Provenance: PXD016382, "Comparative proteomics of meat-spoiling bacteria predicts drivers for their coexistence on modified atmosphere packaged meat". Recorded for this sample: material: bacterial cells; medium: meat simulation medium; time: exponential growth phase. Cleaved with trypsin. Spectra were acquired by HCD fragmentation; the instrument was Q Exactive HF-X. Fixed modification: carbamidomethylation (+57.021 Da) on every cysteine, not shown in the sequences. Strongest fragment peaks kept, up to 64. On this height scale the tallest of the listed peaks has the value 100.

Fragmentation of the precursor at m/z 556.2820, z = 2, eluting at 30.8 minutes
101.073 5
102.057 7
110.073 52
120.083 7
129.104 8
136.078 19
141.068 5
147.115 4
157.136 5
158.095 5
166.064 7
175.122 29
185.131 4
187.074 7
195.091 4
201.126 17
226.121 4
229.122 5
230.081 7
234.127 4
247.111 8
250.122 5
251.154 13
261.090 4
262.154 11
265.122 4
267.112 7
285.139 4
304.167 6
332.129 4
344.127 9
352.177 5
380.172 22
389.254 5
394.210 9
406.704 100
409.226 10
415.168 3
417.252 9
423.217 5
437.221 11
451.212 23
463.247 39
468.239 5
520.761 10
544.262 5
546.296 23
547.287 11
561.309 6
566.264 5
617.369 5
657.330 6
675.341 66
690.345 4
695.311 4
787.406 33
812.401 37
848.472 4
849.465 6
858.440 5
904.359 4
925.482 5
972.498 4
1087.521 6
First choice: ADIHEELER, 99%
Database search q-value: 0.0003 | Neutral mass: 1110.549 Da | Order not shown by the fragments: none
Annotation: y(6)^2+ (406.704); y(5) (675.341); H immonium (110.073); y(7)^2+ (463.247); y(6) (812.401); y(1) (175.122); y(4) (546.296); internal-DI-28 (201.126); internal-IH (251.154); b(4) (437.221); a(4) (409.226); y(8)^2+ (520.761); y(3) (417.252); internal-HE (267.112); b(2) (187.074); E immonium (102.057); y(2) (304.167); y(5)-18 (657.330); b(5) (566.264); internal-DI (229.122); y(1)-17 (158.095); y(7) (925.482); b(6) (695.311)